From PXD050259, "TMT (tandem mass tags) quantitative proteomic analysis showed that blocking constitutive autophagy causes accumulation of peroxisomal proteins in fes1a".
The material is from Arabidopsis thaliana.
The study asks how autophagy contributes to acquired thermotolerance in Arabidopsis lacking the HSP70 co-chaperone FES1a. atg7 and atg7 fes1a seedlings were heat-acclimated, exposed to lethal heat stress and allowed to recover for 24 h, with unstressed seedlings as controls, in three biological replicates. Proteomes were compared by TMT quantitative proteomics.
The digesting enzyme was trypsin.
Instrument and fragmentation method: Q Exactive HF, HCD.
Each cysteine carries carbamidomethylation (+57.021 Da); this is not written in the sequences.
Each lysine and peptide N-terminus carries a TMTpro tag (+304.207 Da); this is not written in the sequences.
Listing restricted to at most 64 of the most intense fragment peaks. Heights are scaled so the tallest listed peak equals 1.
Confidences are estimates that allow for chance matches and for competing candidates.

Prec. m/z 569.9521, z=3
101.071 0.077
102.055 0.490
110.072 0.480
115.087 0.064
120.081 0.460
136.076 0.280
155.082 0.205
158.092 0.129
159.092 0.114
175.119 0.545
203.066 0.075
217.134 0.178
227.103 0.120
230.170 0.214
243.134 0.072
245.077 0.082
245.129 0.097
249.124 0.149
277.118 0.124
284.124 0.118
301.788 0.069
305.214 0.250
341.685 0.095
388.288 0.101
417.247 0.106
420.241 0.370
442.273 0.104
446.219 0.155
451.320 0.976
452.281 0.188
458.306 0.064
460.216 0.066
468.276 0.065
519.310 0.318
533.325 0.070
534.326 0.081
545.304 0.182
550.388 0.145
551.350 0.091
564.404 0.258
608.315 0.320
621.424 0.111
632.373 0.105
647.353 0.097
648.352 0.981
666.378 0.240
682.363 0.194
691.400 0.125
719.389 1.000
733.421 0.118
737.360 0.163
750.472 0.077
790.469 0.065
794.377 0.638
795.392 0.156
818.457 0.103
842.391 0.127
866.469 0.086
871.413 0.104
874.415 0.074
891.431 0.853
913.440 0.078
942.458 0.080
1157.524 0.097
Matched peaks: y1 +R = 175.119, y3 +IE = 417.247, y4 +Q = 545.304, y5 +H = 682.363, y5^2+ = 341.685, y6 +C = 842.391, y7 +A = 913.440, b1 +F = 452.281, b2 +V = 551.350, b3 +D = 666.378, y1-NH3 = 158.092, imm. Q = 101.071, imm. E = 102.055, imm. H = 110.072, imm. F = 120.081, whole tag = 305.214
Interpretation: FVDEACHQIER
Posterior probability: 99%
Could also be: none
Formula: C67[13C]7H115N19[15N]2O23S
Calculated monoisotopic mass: 1706.8371 Da
Intensity explained: 27%
Backbone bonds with an ion: 9 of 10
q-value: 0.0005
Stretches of unproven order: I9-E10